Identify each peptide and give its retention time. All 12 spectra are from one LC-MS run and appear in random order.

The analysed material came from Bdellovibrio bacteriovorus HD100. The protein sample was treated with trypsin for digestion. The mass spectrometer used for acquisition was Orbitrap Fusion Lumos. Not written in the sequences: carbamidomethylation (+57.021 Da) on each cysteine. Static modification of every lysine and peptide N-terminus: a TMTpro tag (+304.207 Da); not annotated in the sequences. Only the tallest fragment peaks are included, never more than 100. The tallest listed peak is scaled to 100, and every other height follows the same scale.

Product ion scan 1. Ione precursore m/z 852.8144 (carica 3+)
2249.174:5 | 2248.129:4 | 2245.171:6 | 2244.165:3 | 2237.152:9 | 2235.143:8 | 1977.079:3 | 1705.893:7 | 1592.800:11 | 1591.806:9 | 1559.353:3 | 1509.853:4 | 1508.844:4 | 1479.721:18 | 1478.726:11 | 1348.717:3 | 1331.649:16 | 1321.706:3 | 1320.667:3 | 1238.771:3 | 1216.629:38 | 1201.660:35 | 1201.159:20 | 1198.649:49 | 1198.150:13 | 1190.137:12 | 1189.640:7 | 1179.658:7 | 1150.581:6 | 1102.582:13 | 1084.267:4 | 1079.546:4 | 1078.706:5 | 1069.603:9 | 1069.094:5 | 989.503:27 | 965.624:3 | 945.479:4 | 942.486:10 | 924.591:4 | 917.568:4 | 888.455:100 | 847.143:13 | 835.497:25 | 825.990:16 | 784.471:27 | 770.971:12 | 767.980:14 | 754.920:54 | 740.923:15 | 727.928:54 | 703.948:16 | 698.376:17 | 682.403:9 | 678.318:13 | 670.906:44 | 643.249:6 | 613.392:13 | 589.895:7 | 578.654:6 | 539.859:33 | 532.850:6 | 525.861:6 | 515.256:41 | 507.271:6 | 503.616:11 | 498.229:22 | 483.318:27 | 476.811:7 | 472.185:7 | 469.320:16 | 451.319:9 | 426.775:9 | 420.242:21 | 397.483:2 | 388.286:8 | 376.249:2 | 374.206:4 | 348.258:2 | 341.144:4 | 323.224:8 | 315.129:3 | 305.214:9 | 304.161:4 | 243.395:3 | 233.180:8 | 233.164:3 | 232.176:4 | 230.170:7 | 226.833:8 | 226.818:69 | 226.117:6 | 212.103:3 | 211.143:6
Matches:
- DKILFDNLTPLYPNER (firm)
Peak assignments: [(304.161, "y2+"), (515.256, "y4+"), (678.318, "y5+"), (888.455, "y7+"), (989.503, "y8+"), (1102.582, "y9+"), (1216.629, "y10+"), (1331.649, "y11+"), (1478.726, "y12+"), (1591.806, "y13+"), (1069.094, "y15++"), (420.242, "b1+"), (426.775, "b2++"), (965.624, "b3+"), (483.318, "b3++"), (1078.706, "b4+"), (539.859, "b4++"), (613.392, "b5++"), (670.906, "b6++"), (727.928, "b7++"), (784.471, "b8++"), (498.229, "y4-NH3+"), (825.990, "b9-H2O++"), (847.143, "precursor-NH3+++"), (211.143, "int. PL"), (212.103, "int. PN"), (341.144, "int. PNE"), (374.206, "int. PLY"), (305.214, "cleaved tag"), (1069.603, "y15++ M+1"), (1479.721, "y12+ M+1"), (1592.800, "y13+ M+1")]
Elution time: 82.6 minutes

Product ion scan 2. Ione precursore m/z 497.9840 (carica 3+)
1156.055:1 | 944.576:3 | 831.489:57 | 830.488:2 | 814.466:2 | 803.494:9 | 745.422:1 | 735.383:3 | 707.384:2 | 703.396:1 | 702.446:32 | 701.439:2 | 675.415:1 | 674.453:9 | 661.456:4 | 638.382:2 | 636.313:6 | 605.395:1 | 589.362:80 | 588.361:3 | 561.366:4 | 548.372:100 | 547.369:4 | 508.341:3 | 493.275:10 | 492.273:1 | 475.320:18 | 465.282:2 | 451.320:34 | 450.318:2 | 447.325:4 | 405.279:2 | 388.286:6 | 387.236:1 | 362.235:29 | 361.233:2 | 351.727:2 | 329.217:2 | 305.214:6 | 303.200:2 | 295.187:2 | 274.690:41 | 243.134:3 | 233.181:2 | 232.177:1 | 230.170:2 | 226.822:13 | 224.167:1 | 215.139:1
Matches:
- GINLEIPK (firm)
Peak assignments: [(451.320, "y1+"), (548.372, "y2+"), (274.690, "y2++"), (661.456, "y3+"), (362.235, "b1+"), (475.320, "b2+"), (589.362, "b3+"), (702.446, "b4+"), (831.489, "b5+"), (944.576, "b6+"), (387.236, "y4-NH3++"), (814.466, "b5-NH3+"), (447.325, "a2+"), (561.366, "a3+"), (674.453, "a4+"), (803.494, "a5+"), (215.139, "int. LE-CO"), (243.134, "int. LE"), (305.214, "cleaved tag")]
Elution time: 73.7 minutes

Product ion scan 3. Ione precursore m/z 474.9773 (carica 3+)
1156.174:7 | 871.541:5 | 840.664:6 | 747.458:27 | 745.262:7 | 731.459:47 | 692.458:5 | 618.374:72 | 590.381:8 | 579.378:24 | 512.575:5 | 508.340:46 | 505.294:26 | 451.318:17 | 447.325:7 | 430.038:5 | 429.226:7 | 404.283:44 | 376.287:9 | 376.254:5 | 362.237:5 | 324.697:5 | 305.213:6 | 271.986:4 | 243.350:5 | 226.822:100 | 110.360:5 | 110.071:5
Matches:
- EALILAGK (firm)
Peak assignments: [(451.318, "y1+"), (508.340, "y2+"), (579.378, "y3+"), (692.458, "y4+"), (505.294, "b2+"), (618.374, "b3+"), (731.459, "b4+"), (590.381, "a3+"), (305.213, "cleaved tag")]
Elution time: 70.6 minutes

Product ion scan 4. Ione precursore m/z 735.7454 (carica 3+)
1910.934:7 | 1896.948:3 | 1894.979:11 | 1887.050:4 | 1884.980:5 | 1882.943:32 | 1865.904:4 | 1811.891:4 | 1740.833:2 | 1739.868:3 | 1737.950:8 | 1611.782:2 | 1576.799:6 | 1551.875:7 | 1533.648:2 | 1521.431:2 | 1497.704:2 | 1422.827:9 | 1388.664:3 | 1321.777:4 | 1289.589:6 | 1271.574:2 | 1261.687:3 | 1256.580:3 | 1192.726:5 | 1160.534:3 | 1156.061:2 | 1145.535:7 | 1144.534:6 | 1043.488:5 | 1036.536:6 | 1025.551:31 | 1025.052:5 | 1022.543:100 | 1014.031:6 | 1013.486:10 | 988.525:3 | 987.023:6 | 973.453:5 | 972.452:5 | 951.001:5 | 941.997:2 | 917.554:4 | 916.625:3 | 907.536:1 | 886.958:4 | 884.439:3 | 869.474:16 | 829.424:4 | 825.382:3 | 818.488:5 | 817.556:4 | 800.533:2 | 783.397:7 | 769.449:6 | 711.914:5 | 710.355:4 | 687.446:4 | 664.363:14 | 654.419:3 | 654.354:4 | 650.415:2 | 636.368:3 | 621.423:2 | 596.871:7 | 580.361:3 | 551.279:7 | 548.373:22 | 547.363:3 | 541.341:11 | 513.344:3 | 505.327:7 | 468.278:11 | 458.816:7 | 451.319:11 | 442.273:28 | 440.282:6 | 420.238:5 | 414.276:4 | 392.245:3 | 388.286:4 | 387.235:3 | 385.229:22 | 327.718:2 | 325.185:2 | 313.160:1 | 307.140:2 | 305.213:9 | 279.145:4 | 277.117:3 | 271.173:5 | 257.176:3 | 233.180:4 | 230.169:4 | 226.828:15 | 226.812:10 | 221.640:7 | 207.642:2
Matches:
- YWETEFEVLRPK (firm)
Peak assignments: [(451.319, "y1+"), (548.373, "y2+"), (817.556, "y4+"), (916.625, "y5+"), (458.816, "y5++"), (1192.726, "y7+"), (596.871, "y7++"), (1321.777, "y8+"), (1422.827, "y9+"), (711.914, "y9++"), (1551.875, "y10+"), (1737.950, "y11+"), (869.474, "y11++"), (468.278, "b1+"), (654.354, "b2+"), (783.397, "b3+"), (884.439, "b4+"), (1013.486, "b5+"), (1289.589, "b7+"), (1388.664, "b8+"), (829.424, "b10++"), (687.446, "y3-NH3+"), (800.533, "y4-NH3+"), (1271.574, "b7-H2O+"), (440.282, "a1+"), (305.213, "cleaved tag")]
Elution time: 82.2 minutes

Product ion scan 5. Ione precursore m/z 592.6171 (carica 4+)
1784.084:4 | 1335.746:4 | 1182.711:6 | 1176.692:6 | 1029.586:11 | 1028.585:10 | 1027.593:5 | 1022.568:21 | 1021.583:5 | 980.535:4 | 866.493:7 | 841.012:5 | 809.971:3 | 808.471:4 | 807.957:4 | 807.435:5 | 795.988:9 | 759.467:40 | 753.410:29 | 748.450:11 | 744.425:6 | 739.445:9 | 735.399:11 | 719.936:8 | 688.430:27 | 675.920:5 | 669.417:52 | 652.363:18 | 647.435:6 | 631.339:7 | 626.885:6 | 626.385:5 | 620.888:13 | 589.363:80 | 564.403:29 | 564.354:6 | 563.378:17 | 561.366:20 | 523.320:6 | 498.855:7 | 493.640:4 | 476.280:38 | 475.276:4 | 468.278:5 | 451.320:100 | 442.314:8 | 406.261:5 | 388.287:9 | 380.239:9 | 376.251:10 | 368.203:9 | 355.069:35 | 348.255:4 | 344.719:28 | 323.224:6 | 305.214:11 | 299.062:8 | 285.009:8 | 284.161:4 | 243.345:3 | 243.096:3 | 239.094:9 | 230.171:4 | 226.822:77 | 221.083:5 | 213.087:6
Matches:
- GNIVALGTPDELKK (firm)
Peak assignments: [(451.320, "y1+"), (442.314, "y2++"), (498.855, "y3++"), (563.378, "y4++"), (620.888, "y5++"), (669.417, "y6++"), (719.936, "y7++"), (748.450, "y8++"), (476.280, "b2+"), (589.363, "b3+"), (688.430, "b4+"), (759.467, "b5+"), (739.445, "y8-H2O++"), (795.988, "y9-H2O++"), (561.366, "a3+"), (213.087, "int. PD"), (305.214, "cleaved tag")]
Elution time: 69.6 minutes

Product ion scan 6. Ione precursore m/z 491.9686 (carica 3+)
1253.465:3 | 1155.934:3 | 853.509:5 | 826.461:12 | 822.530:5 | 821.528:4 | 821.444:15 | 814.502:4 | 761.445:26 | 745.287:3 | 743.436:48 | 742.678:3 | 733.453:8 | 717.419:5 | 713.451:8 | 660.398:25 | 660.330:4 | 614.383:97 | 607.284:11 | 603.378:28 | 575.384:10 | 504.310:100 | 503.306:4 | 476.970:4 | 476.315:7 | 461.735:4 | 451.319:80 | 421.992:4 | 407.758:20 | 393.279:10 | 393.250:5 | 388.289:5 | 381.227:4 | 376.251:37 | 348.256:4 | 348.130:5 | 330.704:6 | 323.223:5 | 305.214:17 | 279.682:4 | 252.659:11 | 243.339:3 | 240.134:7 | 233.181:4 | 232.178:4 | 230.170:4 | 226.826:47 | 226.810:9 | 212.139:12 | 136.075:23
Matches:
- AQVGTVYK (firm)
Peak assignments: [(451.319, "y1+"), (614.383, "y2+"), (713.451, "y3+"), (814.502, "y4+"), (376.251, "b1+"), (504.310, "b2+"), (603.378, "b3+"), (660.398, "b4+"), (761.445, "b5+"), (853.509, "y5-H2O+"), (743.436, "b5-H2O+"), (348.256, "a1+"), (476.315, "a2+"), (575.384, "a3+"), (733.453, "a5+"), (136.075, "immonium Y"), (305.214, "cleaved tag")]
Elution time: 50.8 minutes

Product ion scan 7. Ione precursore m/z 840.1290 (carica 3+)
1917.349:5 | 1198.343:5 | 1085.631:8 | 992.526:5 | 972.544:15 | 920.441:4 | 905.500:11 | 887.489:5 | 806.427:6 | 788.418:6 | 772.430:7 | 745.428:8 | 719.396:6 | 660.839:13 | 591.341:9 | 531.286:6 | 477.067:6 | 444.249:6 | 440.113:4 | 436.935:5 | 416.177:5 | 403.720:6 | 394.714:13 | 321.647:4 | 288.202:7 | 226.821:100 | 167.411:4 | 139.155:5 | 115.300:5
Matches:
- GASAQSVSAQELLSLLQNEIR (firm)
Peak assignments: [(288.202, "y2+"), (531.286, "y4+"), (772.430, "y6+"), (972.544, "y8+"), (1085.631, "y9+"), (591.341, "b4+"), (719.396, "b5+"), (806.427, "b6+"), (905.500, "b7+"), (992.526, "b8+"), (788.418, "b6-H2O+"), (887.489, "b7-H2O+"), (416.177, "int. SAQE")]
Elution time: 92.3 minutes

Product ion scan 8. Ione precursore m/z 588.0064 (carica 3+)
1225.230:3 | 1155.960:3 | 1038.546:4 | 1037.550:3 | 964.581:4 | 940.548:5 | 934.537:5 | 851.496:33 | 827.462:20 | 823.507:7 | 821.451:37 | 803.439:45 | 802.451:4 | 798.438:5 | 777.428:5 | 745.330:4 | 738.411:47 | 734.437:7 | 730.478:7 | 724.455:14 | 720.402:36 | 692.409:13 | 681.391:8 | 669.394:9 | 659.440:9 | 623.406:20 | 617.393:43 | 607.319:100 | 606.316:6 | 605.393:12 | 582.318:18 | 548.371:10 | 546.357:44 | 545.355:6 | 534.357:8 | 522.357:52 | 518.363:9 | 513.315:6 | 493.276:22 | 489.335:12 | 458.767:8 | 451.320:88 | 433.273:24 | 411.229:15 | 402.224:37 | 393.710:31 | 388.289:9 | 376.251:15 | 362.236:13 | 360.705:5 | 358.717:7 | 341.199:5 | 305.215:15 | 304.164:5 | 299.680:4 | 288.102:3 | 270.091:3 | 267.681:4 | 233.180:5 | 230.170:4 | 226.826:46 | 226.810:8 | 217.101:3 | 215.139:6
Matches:
- NYVGLIEAM[+15.9949]K (firm)
Peak assignments: [(451.320, "y1+"), (299.680, "y2++"), (669.394, "y3+"), (798.438, "y4+"), (582.318, "b2+"), (681.391, "b3+"), (738.411, "b4+"), (851.496, "b5+"), (964.581, "b6+"), (534.357, "y2-CH4SO+"), (267.681, "y2-CH4SO++"), (605.393, "y3-CH4SO+"), (734.437, "y4-CH4SO+"), (720.402, "b4-H2O+"), (823.507, "a5+"), (305.215, "cleaved tag")]
Elution time: 71.6 minutes

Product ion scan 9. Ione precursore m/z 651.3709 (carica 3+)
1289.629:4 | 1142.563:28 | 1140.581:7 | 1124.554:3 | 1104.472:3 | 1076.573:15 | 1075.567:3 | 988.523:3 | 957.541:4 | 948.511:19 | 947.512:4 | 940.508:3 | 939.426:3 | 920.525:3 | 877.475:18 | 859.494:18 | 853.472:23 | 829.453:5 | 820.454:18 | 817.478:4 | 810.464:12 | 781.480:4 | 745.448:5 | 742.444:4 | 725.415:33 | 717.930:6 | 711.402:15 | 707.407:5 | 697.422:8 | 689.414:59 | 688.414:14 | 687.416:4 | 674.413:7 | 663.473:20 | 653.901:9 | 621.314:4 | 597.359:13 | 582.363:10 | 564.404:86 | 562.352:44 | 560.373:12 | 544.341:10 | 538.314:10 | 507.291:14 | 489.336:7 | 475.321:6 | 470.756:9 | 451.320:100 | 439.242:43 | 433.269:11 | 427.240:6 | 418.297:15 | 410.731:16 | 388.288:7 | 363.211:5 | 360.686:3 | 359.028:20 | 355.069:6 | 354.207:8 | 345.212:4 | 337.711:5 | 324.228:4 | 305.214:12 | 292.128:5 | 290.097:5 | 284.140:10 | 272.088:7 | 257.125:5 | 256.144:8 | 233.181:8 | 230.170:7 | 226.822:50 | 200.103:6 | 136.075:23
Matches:
- LGSYQSSDFVLK (firm)
Peak assignments: [(451.320, "y1+"), (564.404, "y2+"), (663.473, "y3+"), (418.297, "b1+"), (475.321, "b2+"), (562.352, "b3+"), (725.415, "b4+"), (853.472, "b5+"), (940.508, "b6+"), (1142.563, "b8+"), (1289.629, "b9+"), (544.341, "b3-H2O+"), (707.407, "b4-H2O+"), (1124.554, "b8-H2O+"), (697.422, "a4+"), (272.088, "int. SSD-H2O"), (290.097, "int. SSD"), (136.075, "immonium Y"), (305.214, "cleaved tag")]
Probable second peptide in the scan: QLQANPWVEMK [z=3] - y2+ 582.363, b3+ 674.413, y3+ 711.402, b4+ 745.448, b5+ 859.494
Elution time: 76.3 minutes

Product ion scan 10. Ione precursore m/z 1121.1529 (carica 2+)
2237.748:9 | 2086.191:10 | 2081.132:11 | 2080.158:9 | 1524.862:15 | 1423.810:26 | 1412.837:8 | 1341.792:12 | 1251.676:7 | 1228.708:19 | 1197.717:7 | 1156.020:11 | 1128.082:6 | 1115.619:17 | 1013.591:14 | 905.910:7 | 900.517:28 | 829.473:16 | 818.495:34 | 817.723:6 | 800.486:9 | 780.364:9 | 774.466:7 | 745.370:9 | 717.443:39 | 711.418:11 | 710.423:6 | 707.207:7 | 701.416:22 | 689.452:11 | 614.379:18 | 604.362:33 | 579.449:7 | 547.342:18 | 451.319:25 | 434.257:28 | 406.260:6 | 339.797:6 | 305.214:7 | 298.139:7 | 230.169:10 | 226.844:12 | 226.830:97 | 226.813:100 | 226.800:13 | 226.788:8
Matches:
- ELGITPEALIAQSYK (firm)
Peak assignments: [(451.319, "y1+"), (614.379, "y2+"), (701.416, "y3+"), (829.473, "y4+"), (900.517, "y5+"), (1013.591, "y6+"), (1197.717, "y8+"), (1423.810, "y10+"), (1524.862, "y11+"), (434.257, "b1+"), (547.342, "b2+"), (604.362, "b3+"), (717.443, "b4+"), (818.495, "b5+"), (1115.619, "b8+"), (1228.708, "b9+"), (1341.792, "b10+"), (1412.837, "b11+"), (800.486, "b5-H2O+"), (406.260, "a1+"), (689.452, "a4+"), (298.139, "int. PEA"), (305.214, "cleaved tag")]
Elution time: 85.7 minutes

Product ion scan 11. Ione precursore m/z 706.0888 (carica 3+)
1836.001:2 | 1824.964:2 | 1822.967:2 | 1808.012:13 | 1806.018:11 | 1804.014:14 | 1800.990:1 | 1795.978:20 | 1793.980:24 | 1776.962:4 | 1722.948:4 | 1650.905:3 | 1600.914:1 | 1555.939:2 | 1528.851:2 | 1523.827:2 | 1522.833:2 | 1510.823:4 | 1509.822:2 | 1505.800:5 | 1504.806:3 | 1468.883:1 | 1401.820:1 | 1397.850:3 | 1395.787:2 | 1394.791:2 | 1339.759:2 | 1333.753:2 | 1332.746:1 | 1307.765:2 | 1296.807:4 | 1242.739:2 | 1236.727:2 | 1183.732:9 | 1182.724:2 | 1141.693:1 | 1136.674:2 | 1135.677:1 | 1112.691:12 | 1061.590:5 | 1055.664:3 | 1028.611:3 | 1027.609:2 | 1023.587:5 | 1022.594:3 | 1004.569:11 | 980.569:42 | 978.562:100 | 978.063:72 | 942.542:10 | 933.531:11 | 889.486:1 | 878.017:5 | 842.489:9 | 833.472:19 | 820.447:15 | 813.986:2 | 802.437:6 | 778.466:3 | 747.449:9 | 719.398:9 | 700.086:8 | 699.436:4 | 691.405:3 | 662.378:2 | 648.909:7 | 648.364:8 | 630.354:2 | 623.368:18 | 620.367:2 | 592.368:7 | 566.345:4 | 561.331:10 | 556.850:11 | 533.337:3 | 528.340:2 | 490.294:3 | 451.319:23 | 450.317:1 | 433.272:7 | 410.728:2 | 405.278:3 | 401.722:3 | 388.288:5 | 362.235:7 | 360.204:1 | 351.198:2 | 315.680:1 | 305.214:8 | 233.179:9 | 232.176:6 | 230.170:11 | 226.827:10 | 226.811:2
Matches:
- GAGASATLAGKGDK (firm)
Peak assignments: [(451.319, "y1+"), (566.345, "y2+"), (623.368, "y3+"), (1055.664, "y4+"), (528.340, "y4++"), (1112.691, "y5+"), (556.850, "y5++"), (1183.732, "y6+"), (592.368, "y6++"), (1296.807, "y7+"), (648.909, "y7++"), (1397.850, "y8+"), (699.436, "y8++"), (1468.883, "y9+"), (1555.939, "y10+"), (778.466, "y10++"), (813.986, "y11++"), (842.489, "y12++"), (878.017, "y13++"), (362.235, "b1+"), (433.272, "b2+"), (490.294, "b3+"), (561.331, "b4+"), (648.364, "b5+"), (719.398, "b6+"), (820.447, "b7+"), (933.531, "b8+"), (1004.569, "b9+"), (1061.590, "b10+"), (747.449, "b11++"), (833.472, "b13++"), (630.354, "b5-H2O+"), (802.437, "b7-H2O+"), (405.278, "a2+"), (533.337, "a4+"), (620.367, "a5+"), (691.405, "a6+"), (700.086, "precursor-H2O+++"), (662.378, "int. GKGD"), (305.214, "cleaved tag")]
Elution time: 47.0 minutes

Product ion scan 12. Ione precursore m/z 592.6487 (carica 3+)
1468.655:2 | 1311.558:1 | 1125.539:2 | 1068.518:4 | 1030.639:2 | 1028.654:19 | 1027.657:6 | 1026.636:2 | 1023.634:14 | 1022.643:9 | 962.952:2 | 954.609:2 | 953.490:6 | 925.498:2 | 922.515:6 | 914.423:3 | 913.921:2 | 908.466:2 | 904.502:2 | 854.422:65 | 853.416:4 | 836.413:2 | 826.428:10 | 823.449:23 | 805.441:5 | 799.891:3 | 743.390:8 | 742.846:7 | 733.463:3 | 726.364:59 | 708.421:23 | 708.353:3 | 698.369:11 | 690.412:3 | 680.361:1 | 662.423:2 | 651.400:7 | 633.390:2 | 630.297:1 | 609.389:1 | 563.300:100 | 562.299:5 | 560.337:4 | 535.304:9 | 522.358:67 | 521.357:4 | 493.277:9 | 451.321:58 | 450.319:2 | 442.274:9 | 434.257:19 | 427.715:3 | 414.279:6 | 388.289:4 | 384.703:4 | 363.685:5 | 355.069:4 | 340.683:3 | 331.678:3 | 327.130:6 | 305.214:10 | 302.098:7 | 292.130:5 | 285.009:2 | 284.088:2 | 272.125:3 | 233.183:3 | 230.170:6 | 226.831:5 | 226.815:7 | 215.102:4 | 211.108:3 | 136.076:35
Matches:
- EEYQVDGEAK (firm)
Peak assignments: [(451.321, "y1+"), (522.358, "y2+"), (651.400, "y3+"), (708.421, "y4+"), (823.449, "y5+"), (922.515, "y6+"), (434.257, "b1+"), (563.300, "b2+"), (726.364, "b3+"), (854.422, "b4+"), (953.490, "b5+"), (1068.518, "b6+"), (1125.539, "b7+"), (633.390, "y3-H2O+"), (690.412, "y4-H2O+"), (805.441, "y5-H2O+"), (904.502, "y6-H2O+"), (708.353, "b3-H2O+"), (836.413, "b4-H2O+"), (535.304, "a2+"), (698.369, "a3+"), (826.428, "a4+"), (925.498, "a5+"), (215.102, "int. VD"), (272.125, "int. VDG"), (284.088, "int. DGE-H2O"), (292.130, "int. YQ"), (302.098, "int. DGE"), (136.076, "immonium Y"), (305.214, "cleaved tag")]
Elution time: 46.2 minutes